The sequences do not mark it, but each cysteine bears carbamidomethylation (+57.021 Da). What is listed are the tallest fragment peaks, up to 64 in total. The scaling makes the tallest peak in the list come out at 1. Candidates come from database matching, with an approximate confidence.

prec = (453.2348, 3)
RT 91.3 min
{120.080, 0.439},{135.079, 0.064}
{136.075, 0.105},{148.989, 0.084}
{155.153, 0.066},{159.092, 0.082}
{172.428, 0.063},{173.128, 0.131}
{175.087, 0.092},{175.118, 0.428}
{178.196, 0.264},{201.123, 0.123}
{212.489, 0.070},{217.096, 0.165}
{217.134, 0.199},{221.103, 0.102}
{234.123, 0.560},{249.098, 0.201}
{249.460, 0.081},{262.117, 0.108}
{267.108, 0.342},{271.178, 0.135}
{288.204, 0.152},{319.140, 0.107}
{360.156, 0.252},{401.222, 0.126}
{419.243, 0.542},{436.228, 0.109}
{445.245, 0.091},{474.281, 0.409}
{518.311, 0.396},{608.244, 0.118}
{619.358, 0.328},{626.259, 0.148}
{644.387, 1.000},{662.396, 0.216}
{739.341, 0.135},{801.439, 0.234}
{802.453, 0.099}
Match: EHPFDITVMIR (confident, 99%)
Modifications: none; Elemental formula: C61H96N16O17S; Calculated monoisotopic mass: 1356.6860 Da; Mass error: -2.5 ppm; Explained intensity: 47%; Bond coverage: 7 of 10; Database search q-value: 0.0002; Species: Homo sapiens; Precursor neutral mass: 1356.683 Da; Stretches of unproven order: E1-H2, P3-D5
Peak assignments:
419.24 y3
120.08 immonium F
175.12 y1
518.31 y4
267.11 b2
619.36 y5
360.16 internal-PFD
249.10 b2-H2O
288.20 y2
626.26 b5
739.34 b6
271.18 y2-NH3
173.13 internal-TV-CO
201.12 internal-TV
608.24 b5-H2O
445.25 internal-ITVM

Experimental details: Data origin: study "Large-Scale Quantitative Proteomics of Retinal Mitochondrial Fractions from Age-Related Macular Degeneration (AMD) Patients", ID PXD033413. The sample derives from Homo sapiens. Experimental condition: material: retinal pigment epithelium, organelle-enriched fraction; clinical group: no AMD (Minnesota Grading System stage 1). Proteins were proteolysed with trypsin. The instrument in this experiment was Orbitrap Fusion Lumos.